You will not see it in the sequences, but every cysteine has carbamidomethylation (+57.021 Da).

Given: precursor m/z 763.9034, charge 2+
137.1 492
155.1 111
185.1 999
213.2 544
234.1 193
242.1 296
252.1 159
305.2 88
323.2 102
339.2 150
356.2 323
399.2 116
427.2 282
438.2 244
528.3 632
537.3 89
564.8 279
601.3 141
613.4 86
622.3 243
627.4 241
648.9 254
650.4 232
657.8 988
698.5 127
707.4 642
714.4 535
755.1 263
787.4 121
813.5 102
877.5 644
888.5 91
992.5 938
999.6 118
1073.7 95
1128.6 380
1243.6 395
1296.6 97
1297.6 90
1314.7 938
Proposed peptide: IVADK[Label:13C(6)15N(2)]DYSVTANSK[Label:13C(6)15N(2)] (near certain)
Modified residues: a heavy SILAC label on K5 and a heavy SILAC label on K14; Calculated mass: 1525.7959 Da; Bonds covered: 13 of 13; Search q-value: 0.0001; Protein's organism: Homo sapiens; Precursor neutral mass: 1525.792 Da
Fragment annotation:
| m/z | ion |
|---|---|
| 155.1 | y1 |
| 242.1 | y2 |
| 356.2 | y3 |
| 427.2 | y4 |
| 528.3 | y5 |
| 627.4 | y6 |
| 714.4 | y7 |
| 877.5 | y8 |
| 992.5 | y9 |
| 1128.6 | y10 |
| 564.8 | y10++ |
| 1243.6 | y11 |
| 1314.7 | y12 |
| 657.8 | y12++ |
| 707.4 | y13++ |
| 213.2 | b2 |
| 399.2 | b4 |
| 650.4 | b6 |
| 813.5 | b7 |
| 999.6 | b9 |
| 137.1 | y1-H2O |
| 339.2 | y3-NH3 |
| 613.4 | y11-H2O++ |
| 1296.6 | y12-H2O |
| 648.9 | y12-H2O++ |
| 698.5 | y13-H2O++ |
| 185.1 | a2 |
| 622.3 | y11++ or a6 |
| 755.1 | precursor-H2O++ |

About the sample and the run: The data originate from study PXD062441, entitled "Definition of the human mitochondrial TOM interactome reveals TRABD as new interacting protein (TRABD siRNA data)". Species: Homo sapiens. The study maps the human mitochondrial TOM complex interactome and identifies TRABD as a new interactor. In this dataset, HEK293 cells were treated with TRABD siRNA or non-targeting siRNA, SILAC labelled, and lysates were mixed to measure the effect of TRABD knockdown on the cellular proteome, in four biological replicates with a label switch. Conditions of this sample: strain: HEK293 Flp-In T-REx; material: whole cell lysate; medium: SILAC DMEM high glucose with 10% dialyzed FBS; time: 72 h after siRNA transfection; silac mix: TRABD siRNA versus non-targeting siRNA. The proteins had been digested by trypsin. Instrument: Orbitrap Ascend, HCD. Expect fragment mass errors of up to 0.5 m/z.